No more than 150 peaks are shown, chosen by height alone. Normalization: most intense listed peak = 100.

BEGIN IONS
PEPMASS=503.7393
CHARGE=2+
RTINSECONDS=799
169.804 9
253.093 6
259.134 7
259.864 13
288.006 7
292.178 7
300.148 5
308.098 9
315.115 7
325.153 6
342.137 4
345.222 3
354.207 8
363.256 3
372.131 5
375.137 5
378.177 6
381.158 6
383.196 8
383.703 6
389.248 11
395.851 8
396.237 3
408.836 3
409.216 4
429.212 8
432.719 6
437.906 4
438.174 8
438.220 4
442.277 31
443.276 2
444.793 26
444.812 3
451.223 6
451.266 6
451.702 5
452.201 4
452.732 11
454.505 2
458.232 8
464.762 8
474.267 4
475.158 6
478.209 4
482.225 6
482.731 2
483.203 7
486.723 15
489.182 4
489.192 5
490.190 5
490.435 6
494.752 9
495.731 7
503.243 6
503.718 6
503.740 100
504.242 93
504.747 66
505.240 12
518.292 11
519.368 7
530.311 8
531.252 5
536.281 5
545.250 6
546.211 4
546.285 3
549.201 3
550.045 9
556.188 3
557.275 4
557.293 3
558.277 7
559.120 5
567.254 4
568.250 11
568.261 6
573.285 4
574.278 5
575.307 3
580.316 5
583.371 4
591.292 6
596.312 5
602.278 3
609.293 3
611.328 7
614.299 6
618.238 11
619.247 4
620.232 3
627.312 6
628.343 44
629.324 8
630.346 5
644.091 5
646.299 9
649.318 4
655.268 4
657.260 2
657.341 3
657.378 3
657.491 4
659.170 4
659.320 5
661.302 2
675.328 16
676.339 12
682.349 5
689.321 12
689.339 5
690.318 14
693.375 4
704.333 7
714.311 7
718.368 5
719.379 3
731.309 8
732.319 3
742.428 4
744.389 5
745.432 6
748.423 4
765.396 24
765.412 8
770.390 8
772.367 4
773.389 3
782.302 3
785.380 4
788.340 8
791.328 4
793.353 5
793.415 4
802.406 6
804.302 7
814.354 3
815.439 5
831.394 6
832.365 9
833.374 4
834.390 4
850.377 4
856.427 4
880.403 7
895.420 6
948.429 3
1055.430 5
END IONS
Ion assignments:
389.25: y3
518.29: y4
793.35: y6
489.19: b3
618.24: b4
731.31: b5
832.37: b6
814.35: b6-H2O
503.74: precursor 2+
504.24: precursor 2+ 13C
504.75: precursor 2+ 13C2
619.25: b4 13C
732.32: b5 13C
833.37: b6 13C
Likeliest peptide: [+57.0215]-RC[+57.0215]DELTR [0.20]; RC[+57.0215]D[+57.0215]ELTR [0.10]
Positional isomers that this scan does not fully resolve.
Precursor neutral mass: 1005.464 Da

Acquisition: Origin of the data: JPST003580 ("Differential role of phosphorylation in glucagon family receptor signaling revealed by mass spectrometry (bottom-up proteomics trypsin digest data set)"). The sample was obtained from Homo sapiens. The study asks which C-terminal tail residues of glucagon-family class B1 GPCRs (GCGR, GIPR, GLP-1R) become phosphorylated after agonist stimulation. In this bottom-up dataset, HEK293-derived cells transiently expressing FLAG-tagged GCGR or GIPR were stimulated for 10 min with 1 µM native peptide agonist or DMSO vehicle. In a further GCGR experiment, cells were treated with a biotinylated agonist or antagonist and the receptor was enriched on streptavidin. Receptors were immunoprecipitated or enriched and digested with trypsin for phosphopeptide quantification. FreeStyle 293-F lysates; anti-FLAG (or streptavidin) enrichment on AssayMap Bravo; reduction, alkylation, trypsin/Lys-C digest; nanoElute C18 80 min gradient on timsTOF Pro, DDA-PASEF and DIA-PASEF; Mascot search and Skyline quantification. Conditions of this sample: strain: FreeStyle 293-F; material: cells; treatment: biotinylated GCGR antagonist; dose: 1 µM; time: 10 min. Protein digestion was performed with trypsin.